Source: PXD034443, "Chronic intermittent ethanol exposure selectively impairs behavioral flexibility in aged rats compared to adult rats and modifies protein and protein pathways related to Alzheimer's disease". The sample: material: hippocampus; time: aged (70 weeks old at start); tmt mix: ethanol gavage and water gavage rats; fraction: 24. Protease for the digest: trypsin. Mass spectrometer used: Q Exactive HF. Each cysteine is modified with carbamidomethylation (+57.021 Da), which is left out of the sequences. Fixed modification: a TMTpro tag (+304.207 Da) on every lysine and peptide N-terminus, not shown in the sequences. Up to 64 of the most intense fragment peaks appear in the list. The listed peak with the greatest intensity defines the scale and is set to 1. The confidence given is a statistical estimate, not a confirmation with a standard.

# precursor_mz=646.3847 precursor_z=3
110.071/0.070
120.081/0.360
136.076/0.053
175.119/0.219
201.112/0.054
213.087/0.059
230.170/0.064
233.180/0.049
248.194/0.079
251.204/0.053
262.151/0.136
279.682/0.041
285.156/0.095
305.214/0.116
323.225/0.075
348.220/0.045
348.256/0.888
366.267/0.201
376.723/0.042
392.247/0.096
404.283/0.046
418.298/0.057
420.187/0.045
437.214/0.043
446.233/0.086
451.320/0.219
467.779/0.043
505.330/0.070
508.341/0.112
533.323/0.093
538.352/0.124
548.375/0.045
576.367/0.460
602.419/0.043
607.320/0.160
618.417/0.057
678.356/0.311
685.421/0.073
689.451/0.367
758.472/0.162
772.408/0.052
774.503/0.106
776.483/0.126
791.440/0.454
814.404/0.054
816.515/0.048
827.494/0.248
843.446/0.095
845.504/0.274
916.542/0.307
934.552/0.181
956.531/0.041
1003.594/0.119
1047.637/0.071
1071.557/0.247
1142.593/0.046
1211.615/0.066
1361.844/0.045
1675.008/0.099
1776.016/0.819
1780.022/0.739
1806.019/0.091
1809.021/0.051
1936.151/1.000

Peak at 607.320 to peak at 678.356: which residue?
A difference of 71.036 is observed; it matches alanine (A), residue mass 71.037.

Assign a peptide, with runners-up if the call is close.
{"VTAISSALVIAAVFDR": "99%"}

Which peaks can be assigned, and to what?
  120.081 imm. F
  175.119 y1
  305.214 whole tag
  404.283 b1
  420.187 y3-NH3
  437.214 y3
  505.330 b2
  548.375 a3
  576.367 b3
  607.320 y5
  678.356 y6
  689.451 b4
  758.472 b5-H2O
  776.483 b5
  791.440 y7
  845.504 b6-H2O
  916.542 b7-H2O
  934.552 b7
  1003.594 y9
  1047.637 b8

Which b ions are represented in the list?
b1, b2, b3, b4, b5, b7 and b8.